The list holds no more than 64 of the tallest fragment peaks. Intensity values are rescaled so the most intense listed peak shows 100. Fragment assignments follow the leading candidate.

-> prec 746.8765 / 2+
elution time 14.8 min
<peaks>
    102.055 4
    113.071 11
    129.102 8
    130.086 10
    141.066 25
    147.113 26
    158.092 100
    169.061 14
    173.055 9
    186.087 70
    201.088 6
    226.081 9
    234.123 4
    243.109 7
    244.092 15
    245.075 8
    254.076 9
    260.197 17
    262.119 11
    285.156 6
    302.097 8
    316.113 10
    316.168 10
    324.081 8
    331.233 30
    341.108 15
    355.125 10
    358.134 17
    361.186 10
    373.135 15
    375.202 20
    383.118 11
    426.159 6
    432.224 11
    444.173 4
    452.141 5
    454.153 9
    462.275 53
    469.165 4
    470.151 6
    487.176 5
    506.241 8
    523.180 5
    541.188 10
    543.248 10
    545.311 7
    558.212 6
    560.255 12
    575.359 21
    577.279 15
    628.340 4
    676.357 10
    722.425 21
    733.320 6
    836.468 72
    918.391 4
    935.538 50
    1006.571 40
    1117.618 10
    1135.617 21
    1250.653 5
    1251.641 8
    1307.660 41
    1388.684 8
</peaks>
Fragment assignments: imm. E = 102.055 | y1-H2O = 129.102 | y1-NH3 = 130.086 | y1 = 147.113 | a2 = 158.092 | b2-NH3 = 169.061 | internal GD = 173.055 | b2 = 186.087 | internal EA = 201.088 | b3-NH3 = 226.081 | internal NF-CO = 234.123 | b3 = 243.109 | internal AGD = 244.092 | internal DE = 245.075 | y2 = 260.197 | internal NF = 262.119 | internal AVN = 285.156 | internal GDE = 302.097 | internal DEA = 316.113 | internal IMA = 316.168 | y3 = 331.233 | b4-NH3 = 341.108 | b4 = 358.134 | internal VNF = 361.186 | internal AGDE = 373.135 | internal NFI = 375.202 | internal AVNF = 432.224 | y4 = 462.275 | b5-H2O = 469.165 | b5-NH3 = 470.151 | b5 = 487.176 | internal NFIM = 506.241 | b6-NH3 = 541.188 | b6 = 558.212 | y5 = 575.359 | y6 = 722.425 | y7 = 836.468 | b9 = 918.391 | y8 = 935.538 | y9 = 1006.571 | y10-H2O = 1117.618 | y10 = 1135.617 | y11 = 1250.653 | y12 = 1307.660
Call: NAGDEAVNFIMAIK
Confidence: near certain
Runners-up: none
Theoretical neutral mass: 1491.7392 Da; Bond coverage: 12 of 13; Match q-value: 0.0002; Precursor neutral mass: 1491.738 Da

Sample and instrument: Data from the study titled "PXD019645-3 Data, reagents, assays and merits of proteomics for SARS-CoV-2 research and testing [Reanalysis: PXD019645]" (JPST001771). Recorded for this sample: material: cells. Enzymatic digestion was performed using trypsin. The peptides were measured on Orbitrap Fusion Lumos.